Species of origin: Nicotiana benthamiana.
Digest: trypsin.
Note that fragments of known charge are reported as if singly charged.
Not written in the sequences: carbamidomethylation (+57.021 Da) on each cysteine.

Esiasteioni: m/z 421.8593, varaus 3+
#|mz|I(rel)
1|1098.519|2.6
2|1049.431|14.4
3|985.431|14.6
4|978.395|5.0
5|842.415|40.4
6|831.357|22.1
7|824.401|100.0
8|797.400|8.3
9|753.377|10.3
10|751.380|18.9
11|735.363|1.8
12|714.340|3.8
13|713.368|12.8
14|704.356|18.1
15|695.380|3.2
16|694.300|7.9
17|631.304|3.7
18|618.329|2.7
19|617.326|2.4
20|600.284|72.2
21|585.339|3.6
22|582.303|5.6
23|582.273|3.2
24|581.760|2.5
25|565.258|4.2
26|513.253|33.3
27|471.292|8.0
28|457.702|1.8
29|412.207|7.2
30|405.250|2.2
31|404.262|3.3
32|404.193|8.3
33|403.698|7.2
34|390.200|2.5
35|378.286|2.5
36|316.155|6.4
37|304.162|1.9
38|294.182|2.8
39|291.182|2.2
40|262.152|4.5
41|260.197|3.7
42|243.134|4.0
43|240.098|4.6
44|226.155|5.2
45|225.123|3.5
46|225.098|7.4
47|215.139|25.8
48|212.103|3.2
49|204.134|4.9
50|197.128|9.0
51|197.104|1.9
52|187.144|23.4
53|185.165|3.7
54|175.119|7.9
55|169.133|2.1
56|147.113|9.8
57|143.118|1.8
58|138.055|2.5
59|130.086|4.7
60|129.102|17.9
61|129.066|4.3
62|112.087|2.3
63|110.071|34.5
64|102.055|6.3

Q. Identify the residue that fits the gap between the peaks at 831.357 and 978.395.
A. Subtraction gives 147.038, which matches the residue mass of methionine (M) with oxidation (147.035).

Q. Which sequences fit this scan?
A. TLAM[Oxidation]HEESSSR, confident, 99%

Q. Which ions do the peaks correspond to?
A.
175.119 y(1)
262.152 y(2)
565.258 y(5)
694.300 y(6)
831.357 y(7)
978.395 y(8)
1049.431 y(9)
581.760 y(10)++
215.139 b(2)
985.431 y(9)-CH4SO
1098.519 y(10)-CH4SO
197.128 b(2)-H2O
187.144 a(2)
102.055 imm. E
110.071 imm. H
112.087 imm. R-NH3

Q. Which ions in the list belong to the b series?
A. b2.

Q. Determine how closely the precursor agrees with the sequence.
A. The error is 0.0 ppm relative to the theoretical m/z of 421.8593.

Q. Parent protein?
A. Ribosome biogenesis protein NSA2 homolog (LOC104234271, A0A1U7X8X9, Nicotiana sylvestris), residues 64 to 74 (not unique: other genes encoding it, 1).